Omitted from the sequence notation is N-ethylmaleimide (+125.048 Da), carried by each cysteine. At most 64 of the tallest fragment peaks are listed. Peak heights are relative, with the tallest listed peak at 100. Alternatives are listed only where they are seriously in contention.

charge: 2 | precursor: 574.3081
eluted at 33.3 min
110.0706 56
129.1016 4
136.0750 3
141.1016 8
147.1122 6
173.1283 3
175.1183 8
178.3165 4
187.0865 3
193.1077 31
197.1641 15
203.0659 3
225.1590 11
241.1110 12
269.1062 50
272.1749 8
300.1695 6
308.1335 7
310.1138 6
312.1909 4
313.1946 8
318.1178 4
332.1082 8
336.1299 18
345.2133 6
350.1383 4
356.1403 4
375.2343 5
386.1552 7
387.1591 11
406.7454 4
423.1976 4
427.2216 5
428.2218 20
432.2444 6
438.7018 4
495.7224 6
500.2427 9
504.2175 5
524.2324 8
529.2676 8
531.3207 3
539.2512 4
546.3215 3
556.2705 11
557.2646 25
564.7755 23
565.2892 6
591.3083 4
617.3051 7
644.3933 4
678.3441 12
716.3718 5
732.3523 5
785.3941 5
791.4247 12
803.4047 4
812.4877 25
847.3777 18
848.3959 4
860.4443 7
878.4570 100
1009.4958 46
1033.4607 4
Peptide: (pyro)-QSHPALVSPTK
Confidence: secure
PTMs: cyclisation to pyroglutamate on the N-terminus
Theoretical neutral mass: 1146.6033 Da
Precursor mass error: -1.5 ppm
Assigned peaks:
110.0706,immonium H
129.1016,y1-H2O
147.1122,y1
308.1335,a3
318.1178,b3-H2O
336.1299,b3
345.2133,y3
406.7454,y8^2
432.2444,y4
504.2175,b5
617.3051,b6
644.3933,y6
716.3718,b7
785.3941,b8-H2O
803.4047,b8
812.4877,y8
Apparently also in the isolation window: HMSLSSESLR, 2+, precursor 573.78. Ions: y1 175.1183, b2 269.1062, b3 356.1403, y3 375.2343, y5 591.3083, y6 678.3441, y7 791.4247, y8 878.4570, y9 1009.4958

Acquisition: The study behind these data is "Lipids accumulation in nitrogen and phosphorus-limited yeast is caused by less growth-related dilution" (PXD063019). Species in the dataset: Yarrowia lipolytica and Rhodotorula toruloides. The sample: strain: IFO0880; material: cells; method: label-free data-dependent acquisition, Orbitrap Fusion Lumos. Enzyme: trypsin. The fragmentation method was HCD.